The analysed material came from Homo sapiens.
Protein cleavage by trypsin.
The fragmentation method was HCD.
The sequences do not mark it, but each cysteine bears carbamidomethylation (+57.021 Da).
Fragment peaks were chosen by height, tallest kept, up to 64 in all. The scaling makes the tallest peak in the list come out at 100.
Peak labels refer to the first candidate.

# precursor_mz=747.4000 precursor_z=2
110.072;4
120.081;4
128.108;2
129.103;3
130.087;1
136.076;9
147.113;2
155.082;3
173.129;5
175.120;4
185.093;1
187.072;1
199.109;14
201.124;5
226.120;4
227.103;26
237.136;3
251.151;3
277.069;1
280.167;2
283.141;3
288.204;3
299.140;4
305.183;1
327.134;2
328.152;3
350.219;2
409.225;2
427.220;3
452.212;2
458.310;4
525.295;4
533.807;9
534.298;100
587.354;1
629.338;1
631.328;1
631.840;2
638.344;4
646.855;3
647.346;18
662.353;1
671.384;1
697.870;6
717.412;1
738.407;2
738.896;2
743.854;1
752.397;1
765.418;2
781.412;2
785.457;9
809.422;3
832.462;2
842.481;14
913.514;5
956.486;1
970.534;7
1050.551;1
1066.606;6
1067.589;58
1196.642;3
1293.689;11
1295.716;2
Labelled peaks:
175.120	y(1) +R
288.204	y(2) +L
458.310	y(4) +GL
587.354	y(5) +Q(deam)
785.457	y(7) +PT
842.481	y(8) +G
913.514	y(9) +A
970.534	y(10) +G
1067.589	y(11) +P
534.298	y(11)(2+)
1196.642	y(12) +E
1293.689	y(13) +P
647.346	y(13)(2+)
697.870	y(14)(2+) +T
201.124	b(2) +VT
427.220	b(4) +PE
525.295	y(11)-18(2+)
638.344	y(13)-18(2+)
280.167	b(3)-18
173.129	a(2)
738.896	precursor-17(2+)
155.082	PG internal
187.072	Q(deam)G internal
199.109	TP internal
226.120	PGA internal
227.103	PE internal
283.141	PGAG internal
328.152	TPE internal
452.212	PEPGA internal
Hits:
* VTPEPGAGPTQ(deam)GLLR (very strong, 99%)
Formula: C65H108N18O22
Calculated mass: 1492.7886 Da
Precursor mass error: -2.1 ppm
Share of listed intensity explained: 79%
Bonds covered: 12 of 14
Protein: Transcriptional repressor p66-alpha (GATAD2A, Q86YP4)
Protein positions: 48-62
Species: Homo sapiens